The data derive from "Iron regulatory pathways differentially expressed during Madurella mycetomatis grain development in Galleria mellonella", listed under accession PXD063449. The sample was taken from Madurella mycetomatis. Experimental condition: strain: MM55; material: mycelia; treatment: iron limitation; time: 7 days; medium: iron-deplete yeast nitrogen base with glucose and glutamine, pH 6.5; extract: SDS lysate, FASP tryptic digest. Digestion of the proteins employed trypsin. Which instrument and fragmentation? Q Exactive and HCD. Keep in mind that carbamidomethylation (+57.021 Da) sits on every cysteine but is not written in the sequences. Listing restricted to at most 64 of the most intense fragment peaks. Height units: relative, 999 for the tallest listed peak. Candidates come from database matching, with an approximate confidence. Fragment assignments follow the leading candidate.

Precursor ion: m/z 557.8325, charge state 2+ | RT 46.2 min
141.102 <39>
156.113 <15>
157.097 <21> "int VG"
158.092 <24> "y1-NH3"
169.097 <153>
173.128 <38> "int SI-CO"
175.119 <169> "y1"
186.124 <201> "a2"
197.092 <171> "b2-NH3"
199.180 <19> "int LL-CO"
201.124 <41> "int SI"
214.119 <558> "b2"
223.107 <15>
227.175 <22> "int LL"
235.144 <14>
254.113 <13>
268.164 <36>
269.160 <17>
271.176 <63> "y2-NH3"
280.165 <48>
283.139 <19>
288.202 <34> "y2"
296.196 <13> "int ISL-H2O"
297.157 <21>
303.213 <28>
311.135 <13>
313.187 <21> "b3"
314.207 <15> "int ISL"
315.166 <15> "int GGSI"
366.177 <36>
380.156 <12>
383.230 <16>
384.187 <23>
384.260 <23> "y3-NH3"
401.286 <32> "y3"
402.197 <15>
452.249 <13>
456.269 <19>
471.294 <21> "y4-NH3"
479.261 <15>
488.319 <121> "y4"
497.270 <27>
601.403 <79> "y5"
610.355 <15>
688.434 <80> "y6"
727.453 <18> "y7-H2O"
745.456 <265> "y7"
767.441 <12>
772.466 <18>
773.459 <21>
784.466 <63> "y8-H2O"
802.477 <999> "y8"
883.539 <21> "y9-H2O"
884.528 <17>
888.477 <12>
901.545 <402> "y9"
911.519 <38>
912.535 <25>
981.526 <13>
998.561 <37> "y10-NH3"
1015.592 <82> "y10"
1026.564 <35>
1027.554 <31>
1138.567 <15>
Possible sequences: {"VNVGGSISLLR": "99%"}
PTMs: none
Monoisotopic mass: 1113.6506 Da
Backbone bonds with an ion: 10 of 10
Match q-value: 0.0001
Source protein: UDP-glucose 4-epimerase (MMYC01_205873, A0A175W562)
Measured neutral mass: 1113.650 Da
Stretches of unproven order: none